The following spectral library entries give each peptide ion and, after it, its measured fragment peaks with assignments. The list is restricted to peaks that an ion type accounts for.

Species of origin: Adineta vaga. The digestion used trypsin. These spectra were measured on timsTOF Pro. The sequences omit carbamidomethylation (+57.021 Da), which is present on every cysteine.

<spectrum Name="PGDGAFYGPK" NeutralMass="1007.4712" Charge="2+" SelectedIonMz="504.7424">
<mzs>911.426 854.404 739.378 301.188 464.253 611.320 545.236 682.356 398.170</mzs>
<intensities>100 31 28 20 17 14 10 8 5</intensities>
<assignment>"y9" "y8" "y7" "y3" "y4" "y5" "b6" "y6" "b5"</assignment>
</spectrum>
Estimated confidence: 99%

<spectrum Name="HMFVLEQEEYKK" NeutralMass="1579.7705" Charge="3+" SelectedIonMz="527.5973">
<mzs>515.244 628.328 416.178 696.358 824.417 807.388 398.167 953.458 404.201 757.371 487.249 438.272 269.105 936.445 935.443 885.435 275.212 549.303 243.134 378.187 516.196</mzs>
<intensities>100 64 63 60 40 32 26 26 23 23 22 19 13 11 10 10 9 9 8 8 8</intensities>
<assignment>"b4" "b5" "b3" "y5" "y6" "y6-NH3" "b3-H2O" "y7" "y6-NH3(2+)" "b6" "a4" "y3" "b2" "y7-H2O M+1" "y7-H2O" "b7" "y2" "y4-H2O" "int. LE" "int. MFV" "int. EQEE"</assignment>
</spectrum>
Estimated confidence: 99%

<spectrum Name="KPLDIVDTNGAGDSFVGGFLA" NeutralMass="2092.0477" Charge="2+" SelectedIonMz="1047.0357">
<mzs>666.421 872.429 781.452 863.925 1002.501 464.250 692.845 683.333 997.543 1124.599 563.319 692.338 996.532 945.965 815.914 882.492 757.367 936.960 439.255 815.407 756.877 912.450</mzs>
<intensities>100 71 61 57 54 53 46 45 41 38 38 38 36 35 33 30 29 28 28 27 21 21</intensities>
<assignment>"b6" "b18(2+)" "b7" "b18-NH3(2+)" "b20(2+)" "y5" "b14(2+) M+1" "b14-H2O(2+)" "b9 M+1" "b11" "y6" "b14(2+)" "b9" "b19(2+)" "b16(2+) M+1" "b8" "b15-NH3(2+)" "b19-H2O(2+)" "int. PLDI" "b16(2+)" "b15-H2O(2+)" "y9"</assignment>
</spectrum>
Estimated confidence: 99%